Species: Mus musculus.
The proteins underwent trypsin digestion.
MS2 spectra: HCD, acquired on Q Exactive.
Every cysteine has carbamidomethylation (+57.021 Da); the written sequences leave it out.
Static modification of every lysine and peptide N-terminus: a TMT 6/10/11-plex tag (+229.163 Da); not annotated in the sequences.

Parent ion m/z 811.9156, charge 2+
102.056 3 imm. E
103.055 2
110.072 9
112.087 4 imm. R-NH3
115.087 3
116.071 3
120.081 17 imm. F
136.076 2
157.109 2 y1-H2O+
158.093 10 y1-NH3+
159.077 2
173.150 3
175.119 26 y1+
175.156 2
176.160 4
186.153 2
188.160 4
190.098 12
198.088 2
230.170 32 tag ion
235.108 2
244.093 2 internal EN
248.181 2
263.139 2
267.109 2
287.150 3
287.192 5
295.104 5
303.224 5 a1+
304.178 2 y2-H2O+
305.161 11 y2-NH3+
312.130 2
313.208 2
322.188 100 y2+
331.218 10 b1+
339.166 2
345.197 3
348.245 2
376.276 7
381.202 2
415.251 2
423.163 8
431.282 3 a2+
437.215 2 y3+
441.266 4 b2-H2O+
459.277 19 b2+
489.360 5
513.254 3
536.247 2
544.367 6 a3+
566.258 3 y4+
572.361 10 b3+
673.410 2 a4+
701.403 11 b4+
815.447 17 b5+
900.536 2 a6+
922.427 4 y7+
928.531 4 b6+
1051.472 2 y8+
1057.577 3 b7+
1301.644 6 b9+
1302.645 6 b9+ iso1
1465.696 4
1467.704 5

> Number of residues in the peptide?
A total of 11 residues.

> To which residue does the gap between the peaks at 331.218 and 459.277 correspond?
gap=128.059; residue=glutamine (Q); residue mass=128.059

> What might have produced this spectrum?
#1 TQIENIEEDFR	0.99

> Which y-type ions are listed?
y1, y2, y3, y4, y7 and y8.

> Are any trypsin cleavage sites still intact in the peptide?
It has none.

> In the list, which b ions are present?
b1, b2, b3, b4, b5, b6, b7 and b9.

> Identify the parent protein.
Alpha-actinin-1 (Actn1, Q7TPR4), residues 50 to 60; the same sequence is also encoded elsewhere (other genes: 2).